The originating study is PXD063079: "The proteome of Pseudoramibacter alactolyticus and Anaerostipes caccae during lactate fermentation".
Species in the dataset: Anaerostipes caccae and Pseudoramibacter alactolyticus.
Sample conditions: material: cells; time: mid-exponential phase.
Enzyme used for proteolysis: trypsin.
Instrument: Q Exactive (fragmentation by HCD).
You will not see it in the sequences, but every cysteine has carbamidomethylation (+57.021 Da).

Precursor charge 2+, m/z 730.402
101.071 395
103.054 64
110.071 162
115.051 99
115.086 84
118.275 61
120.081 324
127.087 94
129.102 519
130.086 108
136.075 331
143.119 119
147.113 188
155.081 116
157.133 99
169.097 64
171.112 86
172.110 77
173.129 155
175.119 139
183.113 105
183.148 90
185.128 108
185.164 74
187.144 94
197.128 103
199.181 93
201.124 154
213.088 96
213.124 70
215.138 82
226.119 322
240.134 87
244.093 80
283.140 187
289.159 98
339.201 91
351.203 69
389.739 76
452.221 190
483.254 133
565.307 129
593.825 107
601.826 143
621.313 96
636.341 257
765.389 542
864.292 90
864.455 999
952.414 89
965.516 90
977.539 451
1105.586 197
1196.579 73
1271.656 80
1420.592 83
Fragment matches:
ion	m/z
y7	864.455
y6	765.389
y8	977.539
Imm-Q	101.071
Imm-Y	136.075
internal PQ	226.119
y5	636.341
y9	1105.586
y3	452.221
internal GPQ	283.140
a2	173.129
b2	201.124
y10^2+	601.826
y1	175.119
b5	483.254
y4	565.307
internal GP	155.081
internal AI	185.128
b2-H2O	183.113
internal AI-CO	157.133
y2	289.159
internal GP-CO	127.087
internal PQI	339.201
b3-H2O	240.134
Top hit: LSGPQIVEAIYNR (prob. 99%)
Elemental formula: C65H106N18O20 | Calculated mass: 1458.7831 Da | Cleavages seen: 11 of 12 | Source protein: Acetolactate synthase (ilvB, B0MCE4) | Protein's organism: Anaerostipes caccae | Measured neutral mass: 1458.789 Da | Residues whose order the peaks leave open: L1-S2